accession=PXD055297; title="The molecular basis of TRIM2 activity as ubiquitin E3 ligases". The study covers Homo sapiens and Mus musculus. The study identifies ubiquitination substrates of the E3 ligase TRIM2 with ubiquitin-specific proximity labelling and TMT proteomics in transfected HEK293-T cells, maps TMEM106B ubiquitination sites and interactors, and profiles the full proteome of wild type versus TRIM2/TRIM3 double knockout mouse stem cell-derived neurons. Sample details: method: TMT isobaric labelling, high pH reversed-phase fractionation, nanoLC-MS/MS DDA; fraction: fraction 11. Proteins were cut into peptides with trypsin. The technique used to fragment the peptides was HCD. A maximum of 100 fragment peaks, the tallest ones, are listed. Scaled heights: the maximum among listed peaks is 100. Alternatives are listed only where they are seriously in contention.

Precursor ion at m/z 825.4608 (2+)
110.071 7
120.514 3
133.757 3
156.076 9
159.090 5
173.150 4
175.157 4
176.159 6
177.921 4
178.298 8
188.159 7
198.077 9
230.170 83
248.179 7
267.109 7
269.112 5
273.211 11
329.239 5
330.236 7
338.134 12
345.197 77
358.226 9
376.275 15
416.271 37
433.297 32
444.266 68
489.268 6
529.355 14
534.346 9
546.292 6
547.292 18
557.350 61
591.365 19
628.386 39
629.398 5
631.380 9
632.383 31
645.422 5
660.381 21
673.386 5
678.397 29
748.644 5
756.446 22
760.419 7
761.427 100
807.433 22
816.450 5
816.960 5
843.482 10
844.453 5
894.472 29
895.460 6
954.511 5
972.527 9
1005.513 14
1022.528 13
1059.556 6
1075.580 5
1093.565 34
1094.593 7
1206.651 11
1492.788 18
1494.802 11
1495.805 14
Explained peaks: cleaved tag (230.170), b1 (345.197), y1 (376.275), a2 (416.271), y2 (433.297), b2 (444.266), a3 (529.355), y3 (534.346), y9^2+ (547.292), b3 (557.350), y4 (591.365), b4 (628.386), y5-H2O (660.381), y5 (678.397), b5 (756.446), y6 (807.433), p-H2O^2+ (816.450), b6 (843.482), y7 (894.472), b7-H2O (954.511), b7 (972.527), y8-NH3 (1005.513), y8 (1022.528), b8 (1059.556), y9 (1093.565), y10 (1206.651)
Proposed peptide: (tmt)-DVIAQSQ(deam)SGTGK(tmt)
Chance of being right: 0.99
Runners-up: none found
Calculated monoisotopic mass: 1648.9038 Da
Mass error: +2.0 ppm
Bond coverage: 11 of 11
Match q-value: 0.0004
Precursor neutral mass: 1648.907 Da
Order taken from the database: none